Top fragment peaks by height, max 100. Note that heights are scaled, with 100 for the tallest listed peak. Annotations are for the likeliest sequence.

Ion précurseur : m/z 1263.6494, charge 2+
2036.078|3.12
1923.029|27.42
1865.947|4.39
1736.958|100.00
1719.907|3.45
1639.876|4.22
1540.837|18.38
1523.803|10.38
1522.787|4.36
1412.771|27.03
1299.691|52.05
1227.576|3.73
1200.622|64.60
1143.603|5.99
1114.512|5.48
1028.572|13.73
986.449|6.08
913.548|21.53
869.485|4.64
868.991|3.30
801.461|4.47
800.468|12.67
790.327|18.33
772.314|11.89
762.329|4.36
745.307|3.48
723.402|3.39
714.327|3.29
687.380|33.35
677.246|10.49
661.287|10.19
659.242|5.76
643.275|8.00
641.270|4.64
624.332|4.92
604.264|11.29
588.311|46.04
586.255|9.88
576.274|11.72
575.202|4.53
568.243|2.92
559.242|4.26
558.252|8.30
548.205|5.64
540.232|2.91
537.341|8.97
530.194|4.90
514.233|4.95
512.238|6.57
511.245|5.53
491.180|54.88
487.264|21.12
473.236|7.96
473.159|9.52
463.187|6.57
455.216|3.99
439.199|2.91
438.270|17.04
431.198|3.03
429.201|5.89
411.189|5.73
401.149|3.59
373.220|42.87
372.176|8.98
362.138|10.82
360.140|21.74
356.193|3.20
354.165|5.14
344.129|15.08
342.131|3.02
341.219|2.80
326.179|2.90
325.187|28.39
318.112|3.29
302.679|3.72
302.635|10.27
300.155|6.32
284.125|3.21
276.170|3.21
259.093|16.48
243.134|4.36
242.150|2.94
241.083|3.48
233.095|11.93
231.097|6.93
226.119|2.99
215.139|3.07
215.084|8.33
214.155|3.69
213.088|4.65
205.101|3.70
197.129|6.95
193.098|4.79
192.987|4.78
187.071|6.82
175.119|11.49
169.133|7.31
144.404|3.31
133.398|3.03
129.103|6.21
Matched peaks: 175.119 (y_1 +R), 276.170 (y_2 +T), 373.220 (y_3 +P), 487.264 (y_4 +N), 588.311 (y_5 +T), 687.380 (y_6 +V), 800.468 (y_7 +L), 913.548 (y_8 +L), 1028.572 (y_9 +D), 1143.603 (y_10 +D), 1200.622 (y_11 +G), 1299.691 (y_12 +V), 1412.771 (y_13 +I), 1540.837 (y_14 +Q), 1736.958 (y_16 +PV), 868.991 (y_16^2), 1923.029 (y_18 +GE), 2036.078 (y_19 +I), 233.095 (b_2 +MT), 362.138 (b_3 +E), 491.180 (b_4 +E), 604.264 (b_5 +I), 661.287 (b_6 +G), 790.327 (b_7 +E), 986.449 (b_9 +PV), 1114.512 (b_10 +Q), 356.193 (y_3-NH3), 1523.803 (y_14-NH3), 1719.907 (y_16-NH3), 215.084 (b_2-H2O), 344.129 (b_3-H2O), 586.255 (b_5-H2O), 643.275 (b_6-H2O), 772.314 (b_7-H2O), 205.101 (a_2), 463.187 (a_4), 576.274 (a_5), 762.329 (a_7), 169.133 (internal-PV-CO), 187.071 (internal-GE), 197.129 (internal-PV), 213.088 (internal-TE-H2O), 214.155 (internal-QI-CO), 215.139 (internal-EI-CO), 231.097 (internal-TE), 241.083 (internal-EE-H2O), 242.150 (internal-QI), 243.134 (internal-EI), 259.093 (internal-EE), 284.125 (internal-GEP), 300.155 (internal-EIG), 325.187 (internal-PVQ), 341.219 (internal-VQI), 342.131 (internal-TEE-H2O), 354.165 (internal-EEI-H2O), 360.140 (internal-TEE), 372.176 (internal-EEI), 429.201 (internal-EEIG), 438.270 (internal-PVQI), 537.341 (internal-PVQIV), 869.485 (y_16^2 iso1)
Shortlist:
1) MTEEIGEPVQIVGDDLLVTNPTR (99%)
Modified residues: none | Elemental formula: C108H180N28O39S | Calculated monoisotopic mass: 2525.2683 Da | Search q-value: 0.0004 | From protein: phosphopyruvate hydratase (LOC100837902, I1I3D1) | Location: 316-338 | Taxon: Brachypodium distachyon | Precursor neutral mass: 2525.284 Da

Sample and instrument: In terms of species, the sample is from Brachypodium distachyon. Peptides were produced with trypsin as the protease. Instrument: Q Exactive HF (fragmentation by HCD).